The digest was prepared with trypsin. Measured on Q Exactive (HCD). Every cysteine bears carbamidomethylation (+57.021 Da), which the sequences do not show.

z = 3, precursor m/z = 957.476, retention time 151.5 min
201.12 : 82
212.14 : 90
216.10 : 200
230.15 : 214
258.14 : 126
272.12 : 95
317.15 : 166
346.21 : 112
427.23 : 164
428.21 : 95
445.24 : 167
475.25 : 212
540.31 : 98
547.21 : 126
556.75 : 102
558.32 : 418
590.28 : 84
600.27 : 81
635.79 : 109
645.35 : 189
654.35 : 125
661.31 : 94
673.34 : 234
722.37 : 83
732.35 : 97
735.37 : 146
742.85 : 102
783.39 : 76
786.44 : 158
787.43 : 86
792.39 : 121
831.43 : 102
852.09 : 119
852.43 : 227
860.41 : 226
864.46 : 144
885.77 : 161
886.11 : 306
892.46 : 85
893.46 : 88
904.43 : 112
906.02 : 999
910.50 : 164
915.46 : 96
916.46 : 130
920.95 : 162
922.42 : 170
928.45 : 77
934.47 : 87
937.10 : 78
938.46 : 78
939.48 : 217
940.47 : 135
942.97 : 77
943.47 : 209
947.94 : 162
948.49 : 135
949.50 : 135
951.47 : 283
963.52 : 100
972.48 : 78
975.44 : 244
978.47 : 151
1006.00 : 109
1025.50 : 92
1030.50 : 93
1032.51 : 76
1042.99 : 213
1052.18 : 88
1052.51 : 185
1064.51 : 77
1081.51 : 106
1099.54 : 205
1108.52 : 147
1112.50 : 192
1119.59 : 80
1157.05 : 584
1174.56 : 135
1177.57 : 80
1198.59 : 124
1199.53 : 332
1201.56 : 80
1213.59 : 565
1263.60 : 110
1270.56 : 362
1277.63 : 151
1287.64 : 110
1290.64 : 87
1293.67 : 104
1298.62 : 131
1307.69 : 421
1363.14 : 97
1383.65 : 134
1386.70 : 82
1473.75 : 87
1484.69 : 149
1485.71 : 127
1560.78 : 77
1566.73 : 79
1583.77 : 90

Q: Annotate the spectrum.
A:
346.21,y3 +AQK
475.25,y4 +E
590.28,y5 +D
661.31,y6 +A
732.35,y7 +A
860.41,y9 +GA
975.44,y10 +D
1112.50,y11 +H
556.75,y11 2+
1199.53,y12 +S
600.27,y12 2+
1270.56,y13 +A
635.79,y13 2+
1383.65,y14 +I
1484.69,y15 +T
742.85,y15 2+
1583.77,y16 +V
792.39,y16 2+
920.95,y19 2+ +SGI
978.47,y20 2+ +D
1042.99,y21 2+ +E
1099.54,y22 2+ +I
1157.05,y23 2+ +D
1213.59,y24 2+ +I
1277.63,y25 2+ +K
852.09,y25 3+
885.77,y26 3+ +T
216.10,b2 +TN
317.15,b3 +T
445.24,b4 +K
558.32,b5 +I
673.34,b6 +D
786.44,b7 +I
915.46,b8 +E
1030.50,b9 +D
1174.56,b11 +SG
1287.64,b12 +I
1386.70,b13 +V
948.49,b18 2+
1006.00,b19 2+ +D
1198.59,b24 2+
1298.62,b26 2+ +EA
258.14,y2-NH3
1566.73,y16-NH3
783.39,y16-H2O 2+
427.23,b4-H2O
428.21,b4-NH3
540.31,b5-H2O
735.37,b14-H2O 2+
939.48,b18-H2O 2+
1025.50,b20-H2O 2+
951.47,precursor-H2O 3+
201.12,int. VT
212.14,int. TK-H2O
230.15,int. TK
852.43,y25 3+ iso1
886.11,y26 3+ iso1

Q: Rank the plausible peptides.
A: {"TNTKIDIEDSGIVTIASHDGAAADEAQK": "99%"}